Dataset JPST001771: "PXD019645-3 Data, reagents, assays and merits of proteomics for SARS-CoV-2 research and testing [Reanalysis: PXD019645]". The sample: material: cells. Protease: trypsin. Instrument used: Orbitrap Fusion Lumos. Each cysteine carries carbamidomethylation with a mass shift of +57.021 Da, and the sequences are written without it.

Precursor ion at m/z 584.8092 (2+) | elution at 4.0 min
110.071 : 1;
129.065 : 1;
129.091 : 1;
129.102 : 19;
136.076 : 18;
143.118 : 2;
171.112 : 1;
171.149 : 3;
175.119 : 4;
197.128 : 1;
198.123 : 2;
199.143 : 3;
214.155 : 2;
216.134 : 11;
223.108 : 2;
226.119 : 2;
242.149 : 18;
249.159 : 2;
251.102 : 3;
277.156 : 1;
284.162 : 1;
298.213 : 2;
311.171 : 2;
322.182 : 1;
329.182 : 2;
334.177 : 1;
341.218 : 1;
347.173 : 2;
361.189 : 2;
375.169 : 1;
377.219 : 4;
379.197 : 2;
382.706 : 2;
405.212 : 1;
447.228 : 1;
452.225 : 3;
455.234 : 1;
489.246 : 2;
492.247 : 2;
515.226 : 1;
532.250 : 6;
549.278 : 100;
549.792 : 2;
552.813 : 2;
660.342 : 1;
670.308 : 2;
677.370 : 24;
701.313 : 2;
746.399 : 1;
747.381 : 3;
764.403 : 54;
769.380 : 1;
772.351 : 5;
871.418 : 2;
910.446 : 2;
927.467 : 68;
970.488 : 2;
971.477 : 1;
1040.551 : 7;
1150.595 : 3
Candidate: AGIYSKPGGYR
Est. probability: 99%
Matched intensity: 83%
Cleavages seen: 7 of 10
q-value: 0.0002
Precursor neutral mass: 1167.604 Da
Fragment ions:
175.119 y1
452.225 y4
549.278 y5
677.370 y6
764.403 y7
382.706 y7++
927.467 y8
1040.551 y9
129.065 b2
242.149 b3
405.212 b4
492.247 b5
532.250 y5-NH3
660.342 y6-NH3
746.399 y7-H2O
747.381 y7-NH3
910.446 y8-NH3
455.234 y8-H2O++
379.197 b8-NH3++
214.155 a3
377.219 a4
143.118 internal-GI-CO
171.112 internal-GI
198.123 internal-SK-H2O
216.134 internal-SK
223.108 internal-YS-CO
249.159 internal-IY-CO
251.102 internal-YS
277.156 internal-IY
334.177 internal-GIY
375.169 internal-PGGY
136.076 immonium Y